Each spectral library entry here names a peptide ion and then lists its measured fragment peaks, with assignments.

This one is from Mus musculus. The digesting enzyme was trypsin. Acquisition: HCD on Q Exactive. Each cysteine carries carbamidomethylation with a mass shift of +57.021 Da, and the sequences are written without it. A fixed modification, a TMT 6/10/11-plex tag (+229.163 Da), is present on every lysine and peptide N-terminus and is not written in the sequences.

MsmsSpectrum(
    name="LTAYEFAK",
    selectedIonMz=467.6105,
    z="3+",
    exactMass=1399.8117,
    msms={102.06: (20, "immonium E"), 103.05: 5, 119.05: 3, 120.08: (100, "immonium F"), 136.08: (63, "immonium Y"), 173.15: 1, 176.16: 1, 188.16: 1, 191.12: (6, "internal FA-28"), 203.72: 1, 219.11: (1, "internal FA"), 230.17: (24, "tag ion"), 231.11: 5, 248.18: 2, 249.12: 3, 257.89: 1, 258.49: 1, 265.12: (1, "internal YE-28"), 293.11: (2, "internal YE"), 315.26: (5, "a1"), 331.25: 1, 336.77: 1, 337.67: 1, 343.25: (11, "b1"), 359.25: (1, "y1-17"), 375.27: 1, 376.28: (43, "y1"), 400.27: 4, 400.31: 1, 416.31: (2, "a2"), 426.29: (4, "b2-18"), 443.32: 2, 444.30: (25, "b2"), 447.31: (49, "y2"), 458.53: 1, 459.48: 1, 463.31: 1, 471.31: 5, 487.34: (10, "a3"), 497.33: (6, "b3-18"), 514.33: 1, 515.34: (48, "b3"), 545.31: 2, 579.30: 2, 594.38: (18, "y3"), 623.82: 1, 650.41: (9, "a4"), 660.14: 1, 661.39: 1, 661.77: 1, 678.40: (22, "b4"), 692.38: 1, 705.41: (3, "y4-18"), 723.42: (3, "y4"), 779.45: (6, "a5"), 807.44: (17, "b5"), 1031.11: 1, 1031.96: 1, 1033.56: 1}
)
Posterior probability: 0.99

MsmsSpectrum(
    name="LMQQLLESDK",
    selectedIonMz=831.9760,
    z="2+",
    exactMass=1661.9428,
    msms={101.07: (6, "immonium Q"), 110.07: 6, 120.08: 6, 136.08: 5, 159.09: 2, 173.15: 6, 175.12: 4, 175.16: 3, 176.16: 6, 186.15: 4, 188.16: 5, 201.12: 2, 229.17: 2, 230.17: (100, "tag ion"), 242.15: (2, "internal QL"), 248.18: 8, 257.12: (3, "internal QQ"), 260.11: (3, "internal MQ"), 313.24: 3, 315.26: (22, "a1"), 343.25: (36, "b1"), 376.28: (60, "y1"), 387.25: 3, 388.16: (3, "internal MQQ"), 446.30: (4, "a2"), 471.31: 4, 473.33: 16, 474.29: (17, "b2"), 491.30: 5, 574.36: (5, "a3"), 578.33: (16, "y3"), 598.87: 3, 602.35: (18, "b3"), 619.38: 5, 688.42: 4, 702.42: (7, "a4"), 707.38: (13, "y4"), 730.41: (25, "b4"), 764.41: 9, 799.97: 3, 815.50: (5, "a5"), 820.46: (15, "y5"), 822.97: (3, "precursor-18(2+)"), 823.46: (4, "precursor-17(2+)"), 843.49: (18, "b5"), 877.50: 3, 878.50: 3, 933.54: (10, "y6"), 956.58: (10, "b6"), 1005.55: 3, 1006.56: 3, 1044.58: (3, "y7-17"), 1061.60: (5, "y7"), 1085.62: (10, "b7"), 1172.64: (5, "b8"), 1189.66: (4, "y8"), 1287.68: (8, "b9"), 1320.70: (8, "y9"), 1433.78: 3, 1487.80: 2, 1490.81: 2, 1504.82: 5, 1505.82: 9, 1507.83: 7}
)
Posterior probability: 0.99

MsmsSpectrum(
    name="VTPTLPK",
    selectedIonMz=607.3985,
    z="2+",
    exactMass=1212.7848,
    msms={101.07: 3, 110.07: 18, 120.08: 5, 133.04: 3, 136.08: 10, 171.11: (3, "internal TP-28"), 173.15: 6, 175.12: 6, 175.16: 3, 176.16: 5, 181.10: (5, "internal TP-18"), 186.15: 4, 188.16: 5, 199.11: (6, "internal TP"), 229.17: 3, 230.17: (97, "tag ion"), 248.18: 17, 282.14: (3, "internal TPT-18"), 294.18: 3, 300.16: (3, "internal TPT"), 301.24: (35, "a1"), 315.20: 3, 316.20: 3, 318.21: 4, 319.21: 4, 329.24: (46, "b1"), 353.11: 4, 370.14: 2, 376.28: (21, "y1"), 386.26: 9, 386.30: 5, 392.22: 2, 400.28: 2, 402.29: (8, "a2"), 412.28: (4, "b2-18"), 430.29: (34, "b2"), 473.33: (100, "y2"), 481.17: 3, 491.28: 2, 575.31: 3, 575.36: 5, 584.36: 3, 585.39: 8, 585.90: 2, 586.41: (11, "y3"), 598.39: (3, "precursor-18(2+)"), 600.39: (3, "a4"), 610.38: (3, "b4-18"), 620.40: 6, 628.39: (14, "b4"), 669.45: (3, "y4-18"), 687.46: (5, "y4"), 697.44: 5, 713.47: (11, "a5"), 723.46: (3, "b5-18"), 741.47: (16, "b5"), 766.50: (2, "y5-18"), 784.51: (32, "y5"), 841.53: 3, 885.56: (14, "y6"), 984.63: 3, 1055.67: 4, 1056.66: 8, 1058.67: 7}
)
Posterior probability: 0.99

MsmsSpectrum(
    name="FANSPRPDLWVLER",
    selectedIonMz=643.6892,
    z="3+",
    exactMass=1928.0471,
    msms={102.06: (6, "immonium E"), 112.09: (16, "immonium R-17"), 113.07: 8, 115.09: 8, 116.07: 11, 120.08: (25, "immonium F"), 158.09: (15, "y1-17"), 159.09: (33, "immonium W"), 175.12: (100, "y1"), 212.14: 6, 213.09: (15, "internal PD"), 215.14: (4, "internal LE-28"), 230.17: (39, "tag ion"), 237.13: 23, 243.13: (8, "internal LE"), 269.12: 9, 287.13: (8, "y2-17"), 300.17: (6, "internal LW"), 304.16: (5, "y2"), 326.17: (9, "internal PDL"), 349.24: (8, "a1"), 377.24: (16, "b1"), 399.24: (4, "y3-18"), 400.22: (9, "y3-17"), 417.24: (8, "y3"), 437.76: 6, 448.28: (12, "b2"), 451.76: (14, "b6(2+)"), 508.79: 4, 512.25: (5, "internal PDLW"), 516.31: (11, "y4"), 521.80: 8, 534.32: (4, "a3"), 557.79: (67, "b8(2+)"), 562.32: (26, "b3"), 614.34: (23, "b9(2+)"), 621.35: (10, "a4"), 631.34: (5, "b4-18"), 633.68: 5, 640.86: (8, "y10(2+)"), 649.35: (27, "b4"), 693.38: 17, 702.39: (16, "y5"), 707.38: (36, "b10(2+)"), 742.91: 19, 756.91: (21, "b11(2+)"), 763.43: 7, 776.91: (8, "y13(2+)"), 799.45: 5, 813.45: (9, "b12(2+)"), 815.48: (50, "y6"), 850.45: 7, 877.97: (8, "b13(2+)"), 885.48: (9, "b6-17"), 885.97: 8, 886.47: 19, 887.47: 19, 930.50: (9, "y7"), 957.45: 4, 959.46: 5, 1027.56: (49, "y8"), 1097.55: (6, "b8-17"), 1263.69: (6, "y10-17"), 1833.70: 4}
)
Posterior probability: 0.99